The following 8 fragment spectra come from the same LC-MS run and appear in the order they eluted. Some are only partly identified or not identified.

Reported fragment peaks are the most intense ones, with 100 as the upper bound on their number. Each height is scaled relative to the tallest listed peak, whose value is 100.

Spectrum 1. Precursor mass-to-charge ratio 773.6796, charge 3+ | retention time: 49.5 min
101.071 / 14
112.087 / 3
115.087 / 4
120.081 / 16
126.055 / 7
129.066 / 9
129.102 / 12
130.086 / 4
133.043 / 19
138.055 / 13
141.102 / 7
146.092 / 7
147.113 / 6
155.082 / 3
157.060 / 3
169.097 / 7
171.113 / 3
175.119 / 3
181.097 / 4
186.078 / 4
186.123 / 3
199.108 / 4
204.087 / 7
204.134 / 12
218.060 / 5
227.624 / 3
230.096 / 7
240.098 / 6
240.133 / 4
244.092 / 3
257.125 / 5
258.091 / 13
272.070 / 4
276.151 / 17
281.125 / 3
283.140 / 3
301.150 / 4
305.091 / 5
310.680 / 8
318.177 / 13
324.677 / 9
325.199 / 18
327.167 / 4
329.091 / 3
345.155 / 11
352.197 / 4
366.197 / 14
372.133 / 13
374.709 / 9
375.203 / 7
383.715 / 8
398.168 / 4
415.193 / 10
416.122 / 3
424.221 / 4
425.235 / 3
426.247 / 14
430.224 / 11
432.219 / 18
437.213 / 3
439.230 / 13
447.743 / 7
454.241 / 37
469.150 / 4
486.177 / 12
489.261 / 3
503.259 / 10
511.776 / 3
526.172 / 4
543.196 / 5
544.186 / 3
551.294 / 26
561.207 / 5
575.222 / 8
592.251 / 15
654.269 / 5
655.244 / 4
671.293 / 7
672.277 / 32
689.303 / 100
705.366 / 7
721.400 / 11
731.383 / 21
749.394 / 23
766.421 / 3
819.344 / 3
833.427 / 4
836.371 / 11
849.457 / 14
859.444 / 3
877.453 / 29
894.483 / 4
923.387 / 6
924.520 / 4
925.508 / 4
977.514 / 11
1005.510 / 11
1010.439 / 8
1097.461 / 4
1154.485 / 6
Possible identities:
1. PAREPPTQQC(cam)GSSSFPC(cam)NNGK [99%]
Annotation: 689.303 = y6; 454.241 = b4; 672.277 = y6-17; 877.453 = b8; 551.294 = b5; 749.394 = b7; 731.383 = b7-18; 133.043 = Imm-C(cam); 432.219 = y4; 325.199 = b3; 276.151 = b5(2+); 120.081 = Imm-F; 592.251 = y5; 426.247 = a4; 366.197 = b7-18(2+); 849.457 = a8; 101.071 = Imm-Q; 258.091 = internal PC(cam); 439.230 = b8(2+); 318.177 = y3; 372.133 = internal PC(cam)N; 204.134 = y2; 486.177 = internal PC(cam)NN; 129.102 = y1-18; 836.371 = y7; 977.514 = a9; 430.224 = b8-18(2+); 1005.510 = b9; 721.400 = a7; 345.155 = y6(2+); 503.259 = b9(2+); 415.193 = y4-17; 324.677 = b6(2+); 575.222 = y5-17; 1010.439 = y9; 169.097 = b2; 230.096 = internal PC(cam)-28; 141.102 = a2; 375.203 = b7(2+); 1154.485 = y11; 147.113 = y1; 305.091 = internal C(cam)GS; 218.060 = internal C(cam)G; 257.125 = internal QQ; 543.196 = internal PC(cam)NNG; 301.150 = y3-17; 130.086 = y1-17; 199.108 = internal PT; 424.221 = internal PPTQ; 181.097 = internal PT-18; 1097.461 = y10; 327.167 = internal PTQ; 186.123 = y2-18; 819.344 = y7-17; 437.213 = b4-17; 171.113 = internal PT-28; 112.087 = Imm-R-17; 227.624 = b4(2+); 859.444 = b8-18

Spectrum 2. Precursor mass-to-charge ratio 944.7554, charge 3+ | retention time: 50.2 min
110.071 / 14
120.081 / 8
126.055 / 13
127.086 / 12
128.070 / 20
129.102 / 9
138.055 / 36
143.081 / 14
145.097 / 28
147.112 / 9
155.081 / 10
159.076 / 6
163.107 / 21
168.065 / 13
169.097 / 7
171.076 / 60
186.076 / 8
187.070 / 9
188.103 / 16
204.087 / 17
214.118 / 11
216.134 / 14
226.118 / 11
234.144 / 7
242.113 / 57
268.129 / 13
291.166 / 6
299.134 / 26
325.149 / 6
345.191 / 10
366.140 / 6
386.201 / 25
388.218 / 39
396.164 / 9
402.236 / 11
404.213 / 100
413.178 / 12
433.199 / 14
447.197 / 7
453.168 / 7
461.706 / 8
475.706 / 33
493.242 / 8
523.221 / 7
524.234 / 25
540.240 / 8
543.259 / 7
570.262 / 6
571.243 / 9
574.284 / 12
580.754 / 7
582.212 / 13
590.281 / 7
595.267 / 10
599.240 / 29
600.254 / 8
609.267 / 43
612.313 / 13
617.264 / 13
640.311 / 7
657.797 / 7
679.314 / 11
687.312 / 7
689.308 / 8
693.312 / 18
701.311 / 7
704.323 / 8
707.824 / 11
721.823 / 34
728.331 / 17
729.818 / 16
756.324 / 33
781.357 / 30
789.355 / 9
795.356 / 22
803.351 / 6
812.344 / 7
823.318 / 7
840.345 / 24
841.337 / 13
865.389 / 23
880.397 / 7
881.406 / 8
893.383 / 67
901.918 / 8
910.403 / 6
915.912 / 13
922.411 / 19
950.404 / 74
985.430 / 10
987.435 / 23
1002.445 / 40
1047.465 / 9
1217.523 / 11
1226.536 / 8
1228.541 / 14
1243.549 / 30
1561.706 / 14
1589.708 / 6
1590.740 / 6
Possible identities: no confident match

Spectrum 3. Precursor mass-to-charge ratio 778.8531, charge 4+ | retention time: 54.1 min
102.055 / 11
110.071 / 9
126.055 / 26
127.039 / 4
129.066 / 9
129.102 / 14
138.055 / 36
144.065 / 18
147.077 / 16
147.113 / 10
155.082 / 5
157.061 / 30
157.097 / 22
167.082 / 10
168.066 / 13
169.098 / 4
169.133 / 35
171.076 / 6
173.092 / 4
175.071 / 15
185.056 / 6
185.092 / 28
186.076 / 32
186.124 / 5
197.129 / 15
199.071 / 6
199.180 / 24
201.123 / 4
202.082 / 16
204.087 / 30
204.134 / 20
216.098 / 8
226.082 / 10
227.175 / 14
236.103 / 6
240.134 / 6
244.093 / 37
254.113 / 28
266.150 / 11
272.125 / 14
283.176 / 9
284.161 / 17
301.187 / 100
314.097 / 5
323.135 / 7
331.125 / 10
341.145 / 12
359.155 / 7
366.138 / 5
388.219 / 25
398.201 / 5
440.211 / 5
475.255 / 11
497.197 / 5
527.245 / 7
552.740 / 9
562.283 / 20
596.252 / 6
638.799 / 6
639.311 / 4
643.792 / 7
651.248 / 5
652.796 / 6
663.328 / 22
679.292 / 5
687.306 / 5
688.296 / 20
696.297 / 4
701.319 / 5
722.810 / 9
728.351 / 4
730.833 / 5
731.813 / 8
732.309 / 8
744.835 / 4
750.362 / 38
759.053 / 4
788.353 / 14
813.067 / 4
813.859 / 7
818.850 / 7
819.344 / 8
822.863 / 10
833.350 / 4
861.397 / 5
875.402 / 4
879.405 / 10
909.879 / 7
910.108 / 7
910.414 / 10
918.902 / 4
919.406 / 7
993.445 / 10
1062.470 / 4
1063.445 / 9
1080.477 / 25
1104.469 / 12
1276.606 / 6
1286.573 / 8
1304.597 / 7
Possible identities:
1. SSSPSSPAAVN(deam)HHSSSDISPVSNESTSSSPGK [80%]
2. something else [20%]
Annotation: 301.187 = y3; 750.362 = y8; 244.093 = b3-18; 169.133 = internal PV-28; 157.061 = b2-18; 185.092 = internal SP; 254.113 = internal SSP-18; 1080.477 = y11; 388.219 = y4; 663.328 = y7; 157.097 = internal SP-28; 562.283 = y6; 204.134 = y2; 284.161 = y3-17; 202.082 = internal SN; 147.077 = a2; 175.071 = b2; 197.129 = internal PV; 129.102 = y1-18; 788.353 = b24(3+); 272.125 = internal SSP; 341.145 = b4-18; 475.255 = y5; 102.055 = Imm-E; 993.445 = y10; 147.113 = y1; 331.125 = internal SNE; 167.082 = internal SP-18; 879.405 = y9; 110.071 = Imm-H; 1063.445 = y11-17; 283.176 = y3-18; 359.155 = b4; 527.245 = internal PVSNE; 818.850 = b17(2+); 919.406 = b19(2+) iso1; 1276.606 = y13; 638.799 = y13(2+); 240.134 = internal PAA; 155.082 = internal PG; 701.319 = b8; 861.397 = y9-18; 186.124 = y2-18; 398.201 = internal PVSN; 440.211 = y9(2+); 201.123 = internal IS; 918.902 = b19(2+); 1062.470 = y11-18; 875.402 = b18(2+); 169.098 = internal PA

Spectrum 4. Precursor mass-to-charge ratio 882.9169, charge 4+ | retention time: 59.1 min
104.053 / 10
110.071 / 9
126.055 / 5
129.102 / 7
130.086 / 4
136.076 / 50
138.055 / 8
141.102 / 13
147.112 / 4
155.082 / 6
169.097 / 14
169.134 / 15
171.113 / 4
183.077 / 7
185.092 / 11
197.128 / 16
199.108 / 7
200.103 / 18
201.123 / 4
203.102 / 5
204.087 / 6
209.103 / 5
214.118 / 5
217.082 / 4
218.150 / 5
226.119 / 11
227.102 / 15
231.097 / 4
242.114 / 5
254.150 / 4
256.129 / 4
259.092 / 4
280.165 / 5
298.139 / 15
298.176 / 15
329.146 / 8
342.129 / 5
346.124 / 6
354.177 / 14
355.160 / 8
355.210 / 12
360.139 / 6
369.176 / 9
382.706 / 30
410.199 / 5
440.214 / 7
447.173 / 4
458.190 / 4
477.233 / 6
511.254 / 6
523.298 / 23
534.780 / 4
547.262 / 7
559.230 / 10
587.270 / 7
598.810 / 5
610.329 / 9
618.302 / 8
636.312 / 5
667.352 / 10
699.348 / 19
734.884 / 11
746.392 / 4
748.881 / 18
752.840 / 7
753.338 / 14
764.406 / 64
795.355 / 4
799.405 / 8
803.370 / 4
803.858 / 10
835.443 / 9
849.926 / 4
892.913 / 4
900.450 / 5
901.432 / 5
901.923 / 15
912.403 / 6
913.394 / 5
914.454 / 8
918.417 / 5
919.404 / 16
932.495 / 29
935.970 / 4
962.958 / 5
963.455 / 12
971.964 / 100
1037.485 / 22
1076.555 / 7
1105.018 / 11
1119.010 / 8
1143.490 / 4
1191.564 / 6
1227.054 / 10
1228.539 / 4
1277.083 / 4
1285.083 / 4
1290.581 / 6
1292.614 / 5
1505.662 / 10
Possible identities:
1. RNRPETSLNQSNVTTEDMYTN(deam)GSPAPGSPAHAK [90%]
Annotation: 971.964 = b17(2+); 764.406 = y8; 136.076 = Imm-Y; 382.706 = y8(2+); 932.495 = y10; 523.298 = y5; 1037.485 = b18(2+); 699.348 = b12(2+); 748.881 = b13(2+); 227.102 = internal PE; 169.097 = internal PA; 141.102 = internal PA-28; 963.455 = b17-17(2+); 355.210 = y3; 226.119 = internal APG; 185.092 = internal SP; 1227.054 = b21(2+); 667.352 = y7; 104.053 = Imm-M; 110.071 = Imm-H; 835.443 = y9; 610.329 = y6; 914.454 = b16(2+); 799.405 = b14(2+); 1119.010 = b19(2+); 547.262 = internal PGSPAH; 199.108 = internal PE-28; 129.102 = y1-18; 1076.555 = y12; 346.124 = internal TED; 155.082 = internal PG; 598.810 = b10(2+); 1292.614 = y14; 962.958 = b17-18(2+); 209.103 = internal AH; 242.114 = internal GSP; 203.102 = internal TT; 214.118 = internal NV; 218.150 = y2; 147.112 = y1; 217.082 = internal TN(deam); 256.129 = internal SPA; 534.780 = b9(2+); 746.392 = y8-18; 447.173 = internal TTED; 130.086 = y1-17; 849.926 = b15(2+); 201.123 = y2-17; 231.097 = internal ET

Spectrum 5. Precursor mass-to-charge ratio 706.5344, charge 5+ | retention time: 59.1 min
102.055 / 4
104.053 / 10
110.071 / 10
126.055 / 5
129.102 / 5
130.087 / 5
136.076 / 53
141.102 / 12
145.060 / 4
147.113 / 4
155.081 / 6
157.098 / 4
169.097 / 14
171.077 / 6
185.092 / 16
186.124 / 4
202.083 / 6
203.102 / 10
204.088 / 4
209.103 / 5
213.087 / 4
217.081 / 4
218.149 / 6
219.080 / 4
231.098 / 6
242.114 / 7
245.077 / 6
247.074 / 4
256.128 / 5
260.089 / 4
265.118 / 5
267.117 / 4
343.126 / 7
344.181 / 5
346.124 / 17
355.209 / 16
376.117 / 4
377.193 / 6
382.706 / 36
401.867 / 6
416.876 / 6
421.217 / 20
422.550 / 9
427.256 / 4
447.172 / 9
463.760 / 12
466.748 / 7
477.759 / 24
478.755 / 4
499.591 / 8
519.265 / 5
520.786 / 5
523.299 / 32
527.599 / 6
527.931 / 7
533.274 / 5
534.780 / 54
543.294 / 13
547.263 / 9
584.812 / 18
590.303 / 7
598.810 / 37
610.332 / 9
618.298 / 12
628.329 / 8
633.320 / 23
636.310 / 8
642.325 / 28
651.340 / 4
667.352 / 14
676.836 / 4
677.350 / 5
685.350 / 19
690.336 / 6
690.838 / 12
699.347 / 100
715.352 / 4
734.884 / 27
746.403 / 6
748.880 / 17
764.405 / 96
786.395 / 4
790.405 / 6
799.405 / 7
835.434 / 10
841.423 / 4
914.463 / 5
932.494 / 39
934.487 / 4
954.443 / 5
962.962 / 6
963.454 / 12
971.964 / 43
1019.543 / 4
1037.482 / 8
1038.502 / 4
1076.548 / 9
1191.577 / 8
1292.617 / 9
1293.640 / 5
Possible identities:
1. RNRPETSLNQSNVTTEDMYTN(deam)GSPAPGSPAHAK [90%]
Annotation: 699.347 = b12(2+); 764.405 = y8; 534.780 = b9(2+); 136.076 = Imm-Y; 971.964 = b17(2+); 932.494 = y10; 598.810 = b10(2+); 382.706 = y8(2+); 523.299 = y5; 642.325 = b11(2+); 477.759 = b8(2+); 633.320 = b11-18(2+); 421.217 = b7(2+); 748.880 = b13(2+); 346.124 = internal TED; 355.209 = y3; 185.092 = internal SP; 667.352 = y7; 169.097 = internal PA; 963.454 = b17-17(2+); 690.838 = b12-17(2+); 141.102 = internal PA-28; 104.053 = Imm-M; 203.102 = internal TT; 835.434 = y9; 110.071 = Imm-H; 1292.617 = y14; 547.263 = internal PGSPAH; 1076.548 = y12; 610.332 = y6; 447.172 = internal TTED; 1191.577 = y13; 499.591 = b13(3+); 1037.482 = b18(2+); 799.405 = b14(2+); 466.748 = y10(2+); 242.114 = internal GSP; 231.098 = internal ET; 218.149 = y2; 245.077 = internal ED; 790.405 = b14-18(2+); 155.081 = internal PG; 202.083 = internal SN; 962.962 = b17-18(2+); 690.336 = b12-18(2+); 377.193 = internal PAHA; 256.128 = internal SPA; 533.274 = b14(3+); 209.103 = internal AH; 130.087 = y1-17; 129.102 = y1-18; 265.118 = internal YT; 427.256 = b3; 376.117 = internal EDM; 157.098 = internal SP-28; 102.055 = Imm-E; 217.081 = internal TN(deam); 841.423 = b7; 219.080 = internal DM-28; 247.074 = internal DM; 260.089 = internal N(deam)GS; 147.113 = y1; 145.060 = internal GS; 213.087 = internal ET-18

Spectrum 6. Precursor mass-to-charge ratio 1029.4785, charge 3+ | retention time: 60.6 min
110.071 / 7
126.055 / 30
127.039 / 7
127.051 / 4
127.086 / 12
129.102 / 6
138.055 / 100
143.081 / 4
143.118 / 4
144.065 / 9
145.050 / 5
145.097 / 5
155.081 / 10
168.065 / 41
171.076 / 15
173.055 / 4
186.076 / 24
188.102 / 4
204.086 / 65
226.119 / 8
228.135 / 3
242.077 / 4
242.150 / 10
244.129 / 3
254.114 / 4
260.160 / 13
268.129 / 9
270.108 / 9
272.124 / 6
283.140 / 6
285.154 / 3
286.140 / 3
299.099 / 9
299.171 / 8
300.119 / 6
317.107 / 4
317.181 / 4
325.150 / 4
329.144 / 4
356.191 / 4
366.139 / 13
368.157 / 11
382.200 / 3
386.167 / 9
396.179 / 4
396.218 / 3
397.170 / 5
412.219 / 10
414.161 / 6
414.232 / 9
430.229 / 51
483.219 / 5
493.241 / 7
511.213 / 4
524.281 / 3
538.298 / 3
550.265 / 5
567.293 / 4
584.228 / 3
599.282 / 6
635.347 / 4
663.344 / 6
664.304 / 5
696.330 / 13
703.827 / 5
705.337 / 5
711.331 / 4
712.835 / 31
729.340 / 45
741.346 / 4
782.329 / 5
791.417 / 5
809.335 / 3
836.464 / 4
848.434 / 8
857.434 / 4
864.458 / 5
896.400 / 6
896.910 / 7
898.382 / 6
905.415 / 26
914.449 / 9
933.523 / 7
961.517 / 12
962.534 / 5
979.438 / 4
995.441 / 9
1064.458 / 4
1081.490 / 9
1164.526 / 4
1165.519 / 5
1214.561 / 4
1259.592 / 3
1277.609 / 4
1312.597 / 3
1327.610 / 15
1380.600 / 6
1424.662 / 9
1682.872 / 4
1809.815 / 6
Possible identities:
1. GDSGPP(ox)GPQGLQGIP(ox)GTGGPP(ox)GENGKP(ox)GEP(ox)GP(ox)K [70%]
2. something else [30%]
Annotation: 430.229 = y4; 729.340 = y7; 712.835 = y14(2+); 905.415 = y19(2+); 1327.610 = y13; 260.160 = y2; 242.150 = y2-18; 412.219 = y4-18; 1424.662 = y14; 386.167 = a5; 268.129 = internal GPP(ox); 299.099 = b4-18; 914.449 = y9; 299.171 = y3-18; 493.241 = internal PP(ox)GPQ; 129.102 = y1-18; 272.124 = internal P(ox)GT; 300.119 = internal P(ox)GE; 283.140 = internal GPQ; 896.400 = y19-18(2+); 414.161 = b5; 1809.815 = y19; 703.827 = y14-18(2+); 664.304 = y13(2+); 397.170 = internal PP(ox)GE; 483.219 = internal P(ox)GTGGP; 356.191 = internal GLQG; 317.181 = y3; 1277.609 = b14; 511.213 = internal PP(ox)GEN; 254.114 = internal P(ox)GT-18; 741.346 = y15(2+); 1164.526 = b13; 1214.561 = y12; 317.107 = b4; 857.434 = y8; 711.331 = y7-18; 242.077 = b3-18; 979.438 = b11; 325.150 = internal GPP(ox)G; 173.055 = b2; 329.144 = internal P(ox)GTG; 524.281 = internal PQGLQ; 809.335 = b9; 584.228 = b7; 1259.592 = b14-18

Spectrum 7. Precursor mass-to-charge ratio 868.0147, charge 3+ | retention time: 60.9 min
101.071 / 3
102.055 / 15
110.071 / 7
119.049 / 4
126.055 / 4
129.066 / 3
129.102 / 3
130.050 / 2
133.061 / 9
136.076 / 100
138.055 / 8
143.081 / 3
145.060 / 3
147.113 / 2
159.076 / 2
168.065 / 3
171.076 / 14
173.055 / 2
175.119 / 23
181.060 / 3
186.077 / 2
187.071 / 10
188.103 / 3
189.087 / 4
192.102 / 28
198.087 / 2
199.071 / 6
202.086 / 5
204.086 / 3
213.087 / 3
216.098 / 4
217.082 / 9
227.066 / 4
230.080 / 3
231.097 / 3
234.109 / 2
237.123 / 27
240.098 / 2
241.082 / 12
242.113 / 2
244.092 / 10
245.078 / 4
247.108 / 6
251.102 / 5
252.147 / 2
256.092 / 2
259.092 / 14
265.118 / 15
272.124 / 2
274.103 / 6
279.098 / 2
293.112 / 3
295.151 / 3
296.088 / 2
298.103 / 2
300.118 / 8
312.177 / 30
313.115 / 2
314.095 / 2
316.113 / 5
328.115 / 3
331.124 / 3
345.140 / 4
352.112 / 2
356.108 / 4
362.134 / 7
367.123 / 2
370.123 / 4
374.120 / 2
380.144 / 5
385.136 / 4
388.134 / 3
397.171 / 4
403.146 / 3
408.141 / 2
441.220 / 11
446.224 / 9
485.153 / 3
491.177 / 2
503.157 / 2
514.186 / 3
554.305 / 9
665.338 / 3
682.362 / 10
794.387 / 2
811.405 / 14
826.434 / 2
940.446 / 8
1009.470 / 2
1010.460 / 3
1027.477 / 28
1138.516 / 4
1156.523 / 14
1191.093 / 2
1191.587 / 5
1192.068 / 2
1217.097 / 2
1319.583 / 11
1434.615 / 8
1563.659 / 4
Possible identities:
1. YTDQSGEEEEDYESEEQLQ(deam)HR [99%]
Annotation: 136.076 = Imm-Y; 312.177 = y2; 1027.477 = y8; 237.123 = a2; 175.119 = y1; 265.118 = b2; 102.055 = Imm-E; 1156.523 = y9; 259.092 = internal EE; 811.405 = y6; 241.082 = internal EE-18; 1319.583 = y10; 441.220 = y3; 187.071 = internal GE; 244.092 = internal DQ; 682.362 = y5; 554.305 = y4; 217.082 = internal TD; 940.446 = y7; 1434.615 = y11; 362.134 = b3-18; 110.071 = Imm-H; 274.103 = internal SGE; 247.108 = b2-18; 199.071 = internal TD-18; 251.102 = internal DY-28; 380.144 = b3; 316.113 = internal GEE; 227.066 = internal ED-18; 245.078 = internal ED; 1563.659 = y12; 189.087 = internal TD-28; 370.123 = internal EEE-18; 1138.516 = y9-18; 216.098 = internal QS; 345.140 = internal TDQ; 356.108 = internal EED-18; 145.060 = internal SG; 293.112 = internal YE; 295.151 = y2-17; 1010.460 = y8-17; 231.097 = internal EE-28; 403.146 = internal SGEE; 101.071 = Imm-Q; 665.338 = y5-17; 388.134 = internal EEE; 188.103 = internal QS-28; 331.124 = internal DQS; 374.120 = internal EED; 491.177 = b4-17; 313.115 = internal DQS-18; 256.092 = internal SGE-18; 298.103 = internal GEE-18; 159.076 = internal GE-28; 198.087 = internal QS-18; 279.098 = internal DY; 408.141 = internal EDY; 1009.470 = y8-18

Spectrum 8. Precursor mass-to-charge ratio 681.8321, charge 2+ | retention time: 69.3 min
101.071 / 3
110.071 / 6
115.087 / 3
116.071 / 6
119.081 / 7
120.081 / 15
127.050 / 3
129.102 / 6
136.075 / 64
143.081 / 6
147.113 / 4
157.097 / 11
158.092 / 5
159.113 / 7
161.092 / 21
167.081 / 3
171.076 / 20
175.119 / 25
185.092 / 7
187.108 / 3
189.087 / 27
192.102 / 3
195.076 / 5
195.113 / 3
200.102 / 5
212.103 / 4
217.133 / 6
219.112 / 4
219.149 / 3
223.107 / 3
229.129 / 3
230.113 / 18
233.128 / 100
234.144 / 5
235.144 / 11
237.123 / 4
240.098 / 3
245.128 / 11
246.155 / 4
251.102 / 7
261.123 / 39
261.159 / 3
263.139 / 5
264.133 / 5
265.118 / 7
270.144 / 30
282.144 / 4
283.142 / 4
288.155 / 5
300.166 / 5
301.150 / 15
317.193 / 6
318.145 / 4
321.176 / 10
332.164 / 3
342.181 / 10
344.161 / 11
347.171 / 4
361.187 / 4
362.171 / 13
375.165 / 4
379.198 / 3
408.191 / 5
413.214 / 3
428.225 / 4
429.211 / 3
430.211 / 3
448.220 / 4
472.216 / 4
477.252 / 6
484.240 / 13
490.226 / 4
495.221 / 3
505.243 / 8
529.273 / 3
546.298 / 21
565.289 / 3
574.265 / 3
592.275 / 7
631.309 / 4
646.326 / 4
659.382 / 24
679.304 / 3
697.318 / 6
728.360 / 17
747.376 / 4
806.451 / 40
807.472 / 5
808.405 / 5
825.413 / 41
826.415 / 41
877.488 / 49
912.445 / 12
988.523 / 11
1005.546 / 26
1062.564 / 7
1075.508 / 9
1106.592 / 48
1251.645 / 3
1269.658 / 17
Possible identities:
1. TSVYSPPFYSSK [99%]
Annotation: 136.075 = Imm-Y; 825.413 = y7; 826.415 = y7 iso1; 270.144 = b3-18; 189.087 = b2; 161.092 = a2; 171.076 = b2-18; 728.360 = y6; 120.081 = Imm-F; 484.240 = y4; 912.445 = y8; 321.176 = y3; 342.181 = internal PPF; 1075.508 = y9; 505.243 = internal PPFY; 592.275 = internal PPFYS; 129.102 = y1-18; 408.191 = internal PFY; 264.133 = internal SPP-18; 288.155 = b3; 234.144 = y2; 147.113 = y1; 282.144 = internal SPP; 631.309 = y5; 413.214 = y7(2+); 679.304 = internal PPFYSS; 495.221 = internal PFYS; 429.211 = internal SPPF

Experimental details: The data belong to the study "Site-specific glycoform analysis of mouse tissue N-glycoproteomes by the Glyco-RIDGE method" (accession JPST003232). This one is from Mus musculus. Recorded for this sample: material: kidney. The proteins underwent trypsin digestion. MS instrument: LTQ Orbitrap Velos.